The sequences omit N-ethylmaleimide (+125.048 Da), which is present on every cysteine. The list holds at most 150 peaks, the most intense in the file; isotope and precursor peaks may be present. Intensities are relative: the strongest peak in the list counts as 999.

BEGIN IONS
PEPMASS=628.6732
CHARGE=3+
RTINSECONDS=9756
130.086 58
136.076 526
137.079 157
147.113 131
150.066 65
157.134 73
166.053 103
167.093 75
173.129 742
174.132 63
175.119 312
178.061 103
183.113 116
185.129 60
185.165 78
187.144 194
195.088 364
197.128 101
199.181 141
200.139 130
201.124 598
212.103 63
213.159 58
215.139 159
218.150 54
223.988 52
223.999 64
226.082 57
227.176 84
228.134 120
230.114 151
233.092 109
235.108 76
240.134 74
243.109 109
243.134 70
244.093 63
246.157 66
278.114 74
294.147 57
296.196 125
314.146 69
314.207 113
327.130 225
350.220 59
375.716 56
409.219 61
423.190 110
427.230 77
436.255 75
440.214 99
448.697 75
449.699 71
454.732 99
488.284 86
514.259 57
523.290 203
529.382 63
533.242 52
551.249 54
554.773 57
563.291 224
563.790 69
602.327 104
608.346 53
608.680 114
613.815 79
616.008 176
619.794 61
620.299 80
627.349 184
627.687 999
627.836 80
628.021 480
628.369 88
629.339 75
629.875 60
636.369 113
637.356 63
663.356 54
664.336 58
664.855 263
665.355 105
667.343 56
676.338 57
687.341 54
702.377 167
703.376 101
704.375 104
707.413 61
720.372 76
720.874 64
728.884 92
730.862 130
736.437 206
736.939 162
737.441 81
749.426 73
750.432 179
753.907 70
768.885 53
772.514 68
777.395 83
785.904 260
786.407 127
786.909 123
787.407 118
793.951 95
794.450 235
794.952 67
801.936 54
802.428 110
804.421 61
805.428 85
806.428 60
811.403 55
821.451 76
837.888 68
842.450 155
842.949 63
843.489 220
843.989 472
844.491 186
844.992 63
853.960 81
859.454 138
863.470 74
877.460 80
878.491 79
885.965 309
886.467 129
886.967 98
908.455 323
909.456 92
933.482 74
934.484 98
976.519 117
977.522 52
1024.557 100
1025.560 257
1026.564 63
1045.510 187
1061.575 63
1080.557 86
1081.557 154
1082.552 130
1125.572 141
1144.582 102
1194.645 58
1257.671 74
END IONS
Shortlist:
1. ISLNQALVHPFIQEKM[Oxidation] [confident]
Modified residues: oxidation on M16 | Precursor error: +0.1 ppm | Intensity explained: 30% | Protein: Serine/threonine-protein kinase PRP4 homolog (Prp4k, X2JAG8) | Stretches of unproven order: none
Matched peaks: 173.129 (a2), 201.124 (b2), 908.455 (y7), 885.965 (y15^2+), 664.855 (y11^2+), 785.904 (y13^2+), 1045.510 (y8), 842.450 (y14^2+), 886.467 (y15^2+ iso1), 786.407 (y13^2+ iso1), 296.196 (b3-18), 786.909 (y13^2+ iso2), 787.407 (y13^2+ iso3), 183.113 (b2-18), 314.207 (b3), 423.190 (y3), 665.355 (y11^2+ iso1), 602.327 (b11-17^2+), 166.053 (y1), 1144.582 (y9), 454.732 (y7^2+), 886.967 (y15^2+ iso2), 909.456 (y7 iso1), 728.884 (y12^2+), 777.395 (y13-17^2+), 853.960 (y15-64^2+), 877.460 (y15-17^2+), 427.230 (internal LNQA), 720.372 (y12-17^2+), 1257.671 (y10), 753.907 (y13-64^2+), 314.146 (internal NQA), 720.874 (y12-17^2+ iso1), 842.949 (y14^2+ iso1), 174.132 (a2 iso1), 350.220 (internal LVH), 664.336 (y5), 514.259 (y8-18^2+), 294.147 (y2), 811.403 (y6), 551.249 (y4), 533.242 (y4-18)

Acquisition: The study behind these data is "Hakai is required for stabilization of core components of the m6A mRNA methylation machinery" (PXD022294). Origin (species): Drosophila melanogaster. Sample details: strain: S2R+; material: cells; genotype: control knockdown (lacZ dsRNA). Digestion: trypsin. How were the spectra acquired? On Q Exactive Plus, using HCD.